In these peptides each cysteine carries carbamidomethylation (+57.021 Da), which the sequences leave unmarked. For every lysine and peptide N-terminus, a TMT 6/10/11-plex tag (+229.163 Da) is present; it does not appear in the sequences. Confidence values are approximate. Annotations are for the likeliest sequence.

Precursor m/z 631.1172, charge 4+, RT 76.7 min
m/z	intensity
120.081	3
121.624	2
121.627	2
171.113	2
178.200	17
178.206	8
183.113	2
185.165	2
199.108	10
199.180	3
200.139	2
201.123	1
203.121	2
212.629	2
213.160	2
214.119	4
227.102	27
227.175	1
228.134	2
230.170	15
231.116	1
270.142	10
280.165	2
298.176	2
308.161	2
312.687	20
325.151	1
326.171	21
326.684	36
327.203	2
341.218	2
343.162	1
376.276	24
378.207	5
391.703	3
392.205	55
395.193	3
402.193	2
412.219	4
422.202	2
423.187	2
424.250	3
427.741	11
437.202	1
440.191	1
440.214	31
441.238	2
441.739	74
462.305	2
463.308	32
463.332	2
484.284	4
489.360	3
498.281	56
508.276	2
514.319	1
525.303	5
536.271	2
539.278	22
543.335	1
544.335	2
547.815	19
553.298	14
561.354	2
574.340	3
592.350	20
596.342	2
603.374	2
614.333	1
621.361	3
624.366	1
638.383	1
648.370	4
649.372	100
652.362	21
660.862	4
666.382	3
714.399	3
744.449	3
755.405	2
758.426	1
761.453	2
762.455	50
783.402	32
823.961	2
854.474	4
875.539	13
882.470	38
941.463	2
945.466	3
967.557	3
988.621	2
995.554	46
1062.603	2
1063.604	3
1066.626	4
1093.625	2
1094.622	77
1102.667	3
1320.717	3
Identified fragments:
  376.276 y1 +K
  463.308 y2 +S
  592.350 y3 +E
  649.372 y4 +G
  762.455 y5 +L
  875.539 y6 +L
  988.621 y7 +L
  1102.667 y8 +N
  525.303 y17 4+
  424.250 b2 +GH
  212.629 b2 2+
  539.278 b3 +D
  270.142 b3 2+
  652.362 b4 +I
  326.684 b4 2+
  783.402 b5 +M
  392.205 b5 2+
  882.470 b6 +V
  441.739 b6 2+
  995.554 b7 +L
  498.281 b7 2+
  1094.622 b8 +V
  547.815 b8 2+
  596.342 b9 2+ +P
  1320.717 b10 +E
  660.862 b10 2+
  823.961 b13 2+ +VNL
  574.340 y3-H2O
  744.449 y5-H2O
  624.366 a4
  755.405 a5
  854.474 a6
  967.557 a7
  1066.626 a8
  171.113 int LG
  185.165 int VL-CO
  199.108 int PE-CO
  199.180 int LL-CO
  200.139 int NL-CO
  203.121 int MV-CO
  213.160 int VL
  214.119 int VN
  227.102 int PE
  227.175 int LL
  228.134 int NL
  231.116 int MV
  308.161 int VPE-H2O
  325.151 int EVN-H2O
  326.171 int VPE
  327.203 int VNL
  341.218 int NLL
  343.162 int EVN
  440.214 int PEVN
  553.298 int PEVNL
  666.382 int PEVNLL
  230.170 intact tag
Candidate: GHDIMVLVPEVNLLLGESK - almost certain, 99%
Mass error: +0.2 ppm
Matched intensity: 87%
Backbone bonds with an ion: 17 of 18
Residues the ladder does not order: G1-H2

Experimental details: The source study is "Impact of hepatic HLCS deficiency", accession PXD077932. The analysed material came from Mus musculus. Recorded for this sample: run type: fraction series; material: liver; genotype: Hlcs floxed; time: 24 h fasted; tmt mix: eGFP-injected control and iCre-injected Hlcs liver knockout; fraction: 10. Protein digestion was performed with trypsin. The peptide ions were fragmented by HCD; the mass spectrometer was Orbitrap Fusion Lumos.